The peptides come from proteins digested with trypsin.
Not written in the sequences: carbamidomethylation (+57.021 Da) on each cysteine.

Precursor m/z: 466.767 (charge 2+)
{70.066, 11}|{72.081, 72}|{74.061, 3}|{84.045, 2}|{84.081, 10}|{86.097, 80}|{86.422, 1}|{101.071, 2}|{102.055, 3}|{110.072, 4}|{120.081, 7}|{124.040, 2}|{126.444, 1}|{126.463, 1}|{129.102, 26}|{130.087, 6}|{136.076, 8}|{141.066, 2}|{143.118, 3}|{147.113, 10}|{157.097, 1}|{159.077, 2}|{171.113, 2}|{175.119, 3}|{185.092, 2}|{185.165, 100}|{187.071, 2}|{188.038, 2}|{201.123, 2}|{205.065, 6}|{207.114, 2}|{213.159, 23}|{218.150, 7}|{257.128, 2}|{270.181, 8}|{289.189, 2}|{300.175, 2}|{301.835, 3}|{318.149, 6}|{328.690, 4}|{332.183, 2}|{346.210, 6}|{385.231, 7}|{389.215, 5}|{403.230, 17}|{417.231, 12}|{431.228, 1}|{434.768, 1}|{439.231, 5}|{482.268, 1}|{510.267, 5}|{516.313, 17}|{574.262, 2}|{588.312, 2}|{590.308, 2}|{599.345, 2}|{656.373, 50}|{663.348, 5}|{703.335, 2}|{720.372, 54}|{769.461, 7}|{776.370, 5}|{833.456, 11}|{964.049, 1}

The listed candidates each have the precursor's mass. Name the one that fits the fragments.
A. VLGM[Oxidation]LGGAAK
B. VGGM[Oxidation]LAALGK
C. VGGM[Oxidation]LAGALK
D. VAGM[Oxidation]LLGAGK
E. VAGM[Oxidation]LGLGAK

VLGM[Oxidation]LGGAAK, option A. The matched b and y ions number 13 for A, 4 for B, 4 for C, 4 for D and 5 for E.

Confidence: confident
Peak assignments:
mz,ion
72.08,V immonium
84.08,K-NH3 immonium
86.10,L/I immonium
129.10,y1-H2O+
130.09,y1-NH3+
143.12,LG-CO internal
147.11,y1+
171.11,LG internal
185.17,a2+
201.12,y2-NH3+
205.07,GM[Oxidation] internal
213.16,b2+
218.15,y2+
270.18,b3+
289.19,y3+
318.15,LGM[Oxidation] internal
332.18,y7++
346.21,y4+
385.23,y9-CH4SO++
403.23,y5+
417.23,y9++
434.77,p-CH4SO++
516.31,y6+
656.37,y8-CH4SO+
663.35,y7+
720.37,y8+
769.46,y9-CH4SO+
833.46,y9+